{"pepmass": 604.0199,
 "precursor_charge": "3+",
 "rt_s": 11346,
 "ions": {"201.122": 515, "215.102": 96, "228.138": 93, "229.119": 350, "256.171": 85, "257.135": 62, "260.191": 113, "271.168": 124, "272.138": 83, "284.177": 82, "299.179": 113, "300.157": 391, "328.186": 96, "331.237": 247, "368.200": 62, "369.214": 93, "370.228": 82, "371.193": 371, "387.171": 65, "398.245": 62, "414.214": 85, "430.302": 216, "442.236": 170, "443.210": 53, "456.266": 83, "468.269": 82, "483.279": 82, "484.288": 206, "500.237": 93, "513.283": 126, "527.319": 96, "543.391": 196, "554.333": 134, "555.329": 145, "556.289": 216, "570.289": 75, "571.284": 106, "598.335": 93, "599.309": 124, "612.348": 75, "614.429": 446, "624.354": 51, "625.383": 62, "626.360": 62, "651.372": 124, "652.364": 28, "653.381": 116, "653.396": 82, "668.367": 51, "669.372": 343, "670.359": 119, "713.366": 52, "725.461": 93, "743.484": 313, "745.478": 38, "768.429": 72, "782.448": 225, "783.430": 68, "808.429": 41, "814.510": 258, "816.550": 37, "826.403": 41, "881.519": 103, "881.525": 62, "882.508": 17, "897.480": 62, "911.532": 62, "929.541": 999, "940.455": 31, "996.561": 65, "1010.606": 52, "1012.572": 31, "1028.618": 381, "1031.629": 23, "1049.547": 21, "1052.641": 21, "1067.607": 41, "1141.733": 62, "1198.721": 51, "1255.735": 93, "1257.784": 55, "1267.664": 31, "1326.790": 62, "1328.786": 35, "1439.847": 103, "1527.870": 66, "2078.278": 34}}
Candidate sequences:
#1 DLAAIAGGLVDAEALVALK: 99%
Mods: none
Formula: C81H140N20O26
Monoisotopic mass: 1809.0248 Da
Precursor mass error: +7.2 ppm
Matched intensity: 58%
Backbone bonds with an ion: 15 of 18
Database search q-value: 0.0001
Taxon: Xenopus laevis
Neutral mass: 1809.038 Da
Stretches of unproven order: D1-L2, A17-K19
Peaks accounted for: 201.122 is a2, 228.138 is internal-GGL, 229.119 is b2, 300.157 is b3, 331.237 is y3, 371.193 is b4, 430.302 is y4, 456.266 is y9-H2O^2+, 484.288 is b5, 543.391 is y5, 612.348 is b7, 614.429 is y6, 669.372 is b8, 725.461 is y7-H2O, 743.484 is y7, 782.448 is b9, 814.510 is y8, 881.519 is b10, 911.532 is y9-H2O, 929.541 is y9, 1010.606 is y10-H2O, 1028.618 is y10, 1198.721 is y12, 1255.735 is y13, 1267.664 is b14, 1326.790 is y14, 1439.847 is y15

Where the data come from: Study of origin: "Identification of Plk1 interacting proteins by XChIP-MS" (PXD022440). Taxonomy: Xenopus laevis. Sample details: material: chromatin immunoprecipitate from sperm nuclei replicated in egg extract; extract: formaldehyde cross-linked chromatin immunoprecipitation, in-gel tryptic digest. Cleaved with trypsin. The experiment used TripleTOF 4600 as its mass spectrometer.